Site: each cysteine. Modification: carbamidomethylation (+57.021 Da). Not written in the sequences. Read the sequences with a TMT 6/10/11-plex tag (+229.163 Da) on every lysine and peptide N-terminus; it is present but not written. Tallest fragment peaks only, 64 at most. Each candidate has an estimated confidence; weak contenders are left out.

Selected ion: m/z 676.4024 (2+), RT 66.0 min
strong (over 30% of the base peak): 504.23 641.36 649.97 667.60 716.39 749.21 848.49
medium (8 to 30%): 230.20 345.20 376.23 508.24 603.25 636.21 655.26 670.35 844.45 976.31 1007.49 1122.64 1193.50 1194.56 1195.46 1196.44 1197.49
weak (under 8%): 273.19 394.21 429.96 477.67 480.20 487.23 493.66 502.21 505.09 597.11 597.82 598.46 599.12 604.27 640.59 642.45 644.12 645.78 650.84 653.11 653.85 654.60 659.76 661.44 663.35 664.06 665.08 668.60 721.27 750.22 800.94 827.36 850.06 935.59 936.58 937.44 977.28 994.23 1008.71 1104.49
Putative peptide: DYQLVQK
Confidence: 0.99
Other candidates: none in contention
Modified residues: only the fixed ones
Chemical formula: C56[13C]8H104N12[15N]2O17
Precursor mass error: -0.8 ppm
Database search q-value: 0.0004
Measured neutral mass: 1350.790 Da
Residues the ladder does not order: none
Peaks accounted for: 345.20 [b1], 376.23 [y1], 480.20 [a2], 487.23 [y2-NH3], 504.23 [y2], 505.09 [y2 isotope], 508.24 [b2], 603.25 [y3], 604.27 [y3 isotope], 636.21 [b3], 667.60 [precursor-H2O²⁺], 716.39 [y4], 721.27 [a4], 749.21 [b4], 750.22 [b4 isotope], 827.36 [y5-NH3], 844.45 [y5], 848.49 [b5], 976.31 [b6], 977.28 [b6 isotope], 1007.49 [y6]

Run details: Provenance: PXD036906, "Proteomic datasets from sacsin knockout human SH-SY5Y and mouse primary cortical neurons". The sample originates from Mus musculus. Digestion protease: trypsin. Fragmentation was carried out by CID. Fragment masses are of low resolution, good to about 0.5 m/z.